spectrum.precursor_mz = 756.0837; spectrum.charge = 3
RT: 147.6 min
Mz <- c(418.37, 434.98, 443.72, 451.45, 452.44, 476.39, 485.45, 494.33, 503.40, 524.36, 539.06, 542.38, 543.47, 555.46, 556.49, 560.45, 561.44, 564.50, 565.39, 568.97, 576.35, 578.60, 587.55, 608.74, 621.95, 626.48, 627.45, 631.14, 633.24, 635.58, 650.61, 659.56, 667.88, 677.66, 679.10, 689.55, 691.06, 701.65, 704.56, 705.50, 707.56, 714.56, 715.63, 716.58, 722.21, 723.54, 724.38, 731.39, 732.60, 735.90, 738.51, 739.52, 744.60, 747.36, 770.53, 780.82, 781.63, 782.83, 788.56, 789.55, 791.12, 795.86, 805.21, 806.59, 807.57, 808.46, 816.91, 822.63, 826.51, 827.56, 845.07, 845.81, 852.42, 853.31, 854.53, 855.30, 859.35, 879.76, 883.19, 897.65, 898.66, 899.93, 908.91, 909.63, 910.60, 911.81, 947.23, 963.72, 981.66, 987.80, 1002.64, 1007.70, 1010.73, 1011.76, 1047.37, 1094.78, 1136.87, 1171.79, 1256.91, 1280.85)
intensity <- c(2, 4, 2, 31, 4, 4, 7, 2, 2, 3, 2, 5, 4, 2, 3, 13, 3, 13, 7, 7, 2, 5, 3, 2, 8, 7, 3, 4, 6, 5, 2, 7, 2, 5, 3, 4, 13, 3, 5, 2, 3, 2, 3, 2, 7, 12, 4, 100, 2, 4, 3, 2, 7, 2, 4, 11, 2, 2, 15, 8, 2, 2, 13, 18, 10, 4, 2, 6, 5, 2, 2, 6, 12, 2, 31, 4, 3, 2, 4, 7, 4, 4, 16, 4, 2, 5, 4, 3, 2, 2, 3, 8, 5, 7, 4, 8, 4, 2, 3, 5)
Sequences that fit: {"ETETVFVPVIQAGMEALK(tmtpro)": "very strong"}
Molecular formula: C96[13C]7H169N21[15N]2O31S
Monoisotopic mass: 2265.2251 Da
Error: +1.8 ppm
Cleavages seen: 7 of 17
Protein: Protein transport protein Sec24C (SEC24C, P53992)
Residues: 614-631
Species: Homo sapiens
Observed mass: 2265.229 Da
Fragment annotation:
mz,ion
451.45,y_1
564.50,y_2
635.58,y_3
731.39,y_11^2
780.82,y_12^2
560.45,b_5
707.56,b_6
806.59,b_7
1002.64,b_9
852.42,b_16^2
908.91,b_17^2
788.56,b_7-18
452.44,y_1 13C
561.44,b_5 13C
789.55,b_7-18 13C
807.57,b_7 13C

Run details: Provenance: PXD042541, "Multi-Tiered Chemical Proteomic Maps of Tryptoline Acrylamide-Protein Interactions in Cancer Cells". Taxon: Homo sapiens. Experimental condition: strain: Ramos; material: cells. Peptides were produced with trypsin as the protease. Precursors were fragmented using CID. MS2 resolution: low (0.5 m/z tolerance).